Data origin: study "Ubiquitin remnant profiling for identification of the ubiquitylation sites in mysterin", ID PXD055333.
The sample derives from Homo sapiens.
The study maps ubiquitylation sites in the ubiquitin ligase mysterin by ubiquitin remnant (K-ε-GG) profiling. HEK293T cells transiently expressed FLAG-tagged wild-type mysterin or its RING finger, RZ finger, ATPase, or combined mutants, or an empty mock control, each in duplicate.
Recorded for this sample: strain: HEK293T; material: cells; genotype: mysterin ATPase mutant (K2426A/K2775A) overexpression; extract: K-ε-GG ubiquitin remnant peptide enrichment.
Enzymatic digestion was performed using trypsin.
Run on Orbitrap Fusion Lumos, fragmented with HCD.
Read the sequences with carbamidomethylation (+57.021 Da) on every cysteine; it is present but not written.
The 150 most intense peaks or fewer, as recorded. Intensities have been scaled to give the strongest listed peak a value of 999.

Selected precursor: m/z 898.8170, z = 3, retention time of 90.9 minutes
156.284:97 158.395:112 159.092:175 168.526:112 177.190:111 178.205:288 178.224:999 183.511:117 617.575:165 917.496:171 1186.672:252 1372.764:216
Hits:
- VAHNILSGASWVSWGLVK[GG]GAEITGK (55%)
Neutral mass: 2693.429 Da
Ions assigned:
y8 917.496
y11 +GLV 1186.672
y12 +W 1372.764
imm. W 159.092